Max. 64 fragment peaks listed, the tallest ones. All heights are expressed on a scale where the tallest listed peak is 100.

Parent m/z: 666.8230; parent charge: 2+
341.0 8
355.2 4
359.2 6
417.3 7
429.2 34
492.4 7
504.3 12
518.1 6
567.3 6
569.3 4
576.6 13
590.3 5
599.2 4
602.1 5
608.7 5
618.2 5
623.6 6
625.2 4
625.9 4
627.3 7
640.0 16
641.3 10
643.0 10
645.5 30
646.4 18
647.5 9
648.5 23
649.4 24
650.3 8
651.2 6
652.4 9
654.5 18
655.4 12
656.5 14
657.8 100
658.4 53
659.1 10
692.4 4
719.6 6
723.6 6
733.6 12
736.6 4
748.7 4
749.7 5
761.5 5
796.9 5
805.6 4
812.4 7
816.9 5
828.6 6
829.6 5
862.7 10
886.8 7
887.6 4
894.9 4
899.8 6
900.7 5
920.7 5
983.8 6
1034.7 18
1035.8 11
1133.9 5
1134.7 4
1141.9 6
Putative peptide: QAVGDESAASLER (99%)
Precursor error: -0.2 ppm; Share of listed intensity explained: 26%; Bond coverage: 6 of 12; Observed mass: 1331.631 Da; Residues the ladder does not order: Q1-A2, G4-D5, S7-A9, L11-R13
Fragment annotation:
341.0 8 unknown
355.2 4 unknown
359.2 6 unknown
417.3 7 y3
429.2 34 unknown
492.4 7 unknown
504.3 12 y4
518.1 6 unknown
567.3 6 unknown
569.3 4 unknown
576.6 13 unknown
590.3 5 unknown
599.2 4 unknown
602.1 5 unknown
608.7 5 unknown
618.2 5 unknown
623.6 6 unknown
625.2 4 unknown
625.9 4 unknown
627.3 7 unknown
640.0 16 unknown
641.3 10 unknown
643.0 10 unknown
645.5 30 unknown
646.4 18 unknown
647.5 9 unknown
648.5 23 unknown
649.4 24 unknown
650.3 8 unknown
651.2 6 unknown
652.4 9 unknown
654.5 18 unknown
655.4 12 unknown
656.5 14 unknown
657.8 100 parent-H2O++
658.4 53 unknown
659.1 10 unknown
692.4 4 unknown
719.6 6 unknown
723.6 6 unknown
733.6 12 y7
736.6 4 unknown
748.7 4 unknown
749.7 5 unknown
761.5 5 unknown
796.9 5 unknown
805.6 4 unknown
812.4 7 unknown
816.9 5 unknown
828.6 6 unknown
829.6 5 unknown
862.7 10 y8
886.8 7 unknown
887.6 4 unknown
894.9 4 unknown
899.8 6 unknown
900.7 5 unknown
920.7 5 unknown
983.8 6 unknown
1034.7 18 y10
1035.8 11 y10 13C
1133.9 5 y11
1134.7 4 y11 13C
1141.9 6 unknown

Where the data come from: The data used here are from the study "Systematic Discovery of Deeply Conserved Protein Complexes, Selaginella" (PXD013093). Sample species: Selaginella moellendorffii. The sample: run type: fraction series; material: green tissue; extract: native protein extract, size exclusion chromatography; fraction: SEC fraction 30. Protein cleavage by trypsin. Analysis was carried out on Orbitrap Fusion Lumos. Fragment tolerance: 0.5 m/z.